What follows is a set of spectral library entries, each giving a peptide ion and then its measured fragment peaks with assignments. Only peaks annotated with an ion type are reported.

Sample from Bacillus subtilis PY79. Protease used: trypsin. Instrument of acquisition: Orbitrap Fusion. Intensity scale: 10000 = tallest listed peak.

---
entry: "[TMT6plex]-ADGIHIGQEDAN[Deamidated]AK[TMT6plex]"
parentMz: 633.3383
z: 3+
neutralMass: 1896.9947
masses: [110.072,230.171,376.277,416.236,447.314,473.257,558.347,562.342,586.342,695.406,723.401,748.406,877.449,893.507,1021.565,1062.528]
heights: [5200,3713,3608,1547,6870,2749,3665,2327,10000,2810,8569,1187,800,1108,609,1467]
ion: ["Imm-H","whole tag","y1","b2","y2","b3","a4","y3","b4","a5","b5","y5","y6","b7","b8","y8"]
Certainty: 0.99

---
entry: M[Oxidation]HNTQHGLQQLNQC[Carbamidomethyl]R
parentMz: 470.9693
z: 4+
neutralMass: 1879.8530
masses: [101.071,110.071,175.119,221.103,285.102,335.149,446.183,463.209,560.226,577.253,628.253,737.315,758.334,765.311,822.334,907.421,935.420,1063.476]
heights: [1924,3299,2457,1418,1075,1250,1042,3234,1839,4090,1305,1220,1224,2233,10000,2870,4597,3023]
ion: ["Imm-Q","Imm-H","y1","b2-CH4SO","b2","y2","y3-NH3","y3","y4-NH3","y4","b5","a6","b7-CH4SO","b6","b7","a8","b8","b9"]
Certainty: 0.99

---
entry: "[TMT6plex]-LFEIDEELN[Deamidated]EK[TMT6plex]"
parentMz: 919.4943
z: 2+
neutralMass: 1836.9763
masses: [120.080,230.170,315.260,343.255,376.276,462.329,487.309,490.324,505.320,591.372,619.367,704.455,732.452,847.478,976.519,991.516,1077.568,1105.561,1333.674]
heights: [1111,10000,2413,3366,3956,558,860,1912,7531,1151,3019,462,707,3095,1361,607,574,1504,665]
ion: ["Imm-F","whole tag","a1","b1","y1","a2","y2-H2O","b2","y2","a3","b3","a4","b4","b5","b6","y6","a7","b7","b9"]
Certainty: 0.99

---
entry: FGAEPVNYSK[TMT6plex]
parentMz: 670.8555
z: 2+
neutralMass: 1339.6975
masses: [120.081,136.076,169.134,177.102,197.129,201.087,205.097,227.103,230.171,276.135,311.172,376.276,377.183,463.309,626.372,723.389,740.415,839.483,936.536]
heights: [2256,1882,4419,1010,1951,860,7143,674,7170,3167,1996,6046,860,8463,5617,1672,10000,2887,7078]
ion: ["Imm-F","Imm-Y","int. PV-CO","a2","int. PV","int. AE","b2","int. EP","whole tag","b3","int. PVN","y1","int. VNY","y2","y3","y4-NH3","y4","y5","y6"]
Certainty: 0.99